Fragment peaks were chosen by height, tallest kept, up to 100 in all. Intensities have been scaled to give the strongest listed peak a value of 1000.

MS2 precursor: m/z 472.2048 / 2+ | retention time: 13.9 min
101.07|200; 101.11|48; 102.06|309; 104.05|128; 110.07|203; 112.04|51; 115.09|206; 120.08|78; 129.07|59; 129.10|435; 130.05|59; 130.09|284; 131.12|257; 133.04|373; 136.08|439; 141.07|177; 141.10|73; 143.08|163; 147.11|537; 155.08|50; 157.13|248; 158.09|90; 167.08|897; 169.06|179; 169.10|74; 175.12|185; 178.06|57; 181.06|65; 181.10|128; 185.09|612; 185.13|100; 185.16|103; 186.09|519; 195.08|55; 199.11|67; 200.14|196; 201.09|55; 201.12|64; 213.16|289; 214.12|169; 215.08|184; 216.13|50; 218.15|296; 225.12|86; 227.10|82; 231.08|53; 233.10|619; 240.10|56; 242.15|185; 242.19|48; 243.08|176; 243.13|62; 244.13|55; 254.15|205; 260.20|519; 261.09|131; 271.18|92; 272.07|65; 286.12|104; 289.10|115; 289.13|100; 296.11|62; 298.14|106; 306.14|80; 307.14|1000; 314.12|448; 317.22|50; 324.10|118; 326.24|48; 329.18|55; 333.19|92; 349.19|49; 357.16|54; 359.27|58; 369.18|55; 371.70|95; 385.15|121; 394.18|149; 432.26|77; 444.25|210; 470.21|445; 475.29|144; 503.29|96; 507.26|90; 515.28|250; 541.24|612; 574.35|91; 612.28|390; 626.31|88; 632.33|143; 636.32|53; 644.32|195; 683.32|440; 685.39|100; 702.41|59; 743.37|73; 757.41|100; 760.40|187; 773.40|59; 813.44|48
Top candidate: EMAAAYC(+57.02)K
Chance of being right: 0.99
Modifications: carbamidomethylation on C7; Error: +1.2 ppm; Intensity explained: 40%; Bond coverage: 6 of 7; Precursor neutral mass: 942.395 Da
Peaks accounted for: imm K (101.11), a1 (102.06), imm M (104.05), y1-H2O (129.10), y1-NH3 (130.09), imm C(cam) (133.04), imm Y (136.08), y1 (147.11), internal-AAA (214.12), a2 (233.10), b2-H2O (243.08), b2 (261.09), y2-H2O (289.13), internal-AAY (306.14), y2 (307.14), b3-H2O (314.12), b4-H2O (385.15), y3 (470.21), y4 (541.24), y5 (612.28), y6 (683.32)

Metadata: The peptides come from proteins digested with trypsin. Instrument: Q Exactive HF (fragmentation by HCD).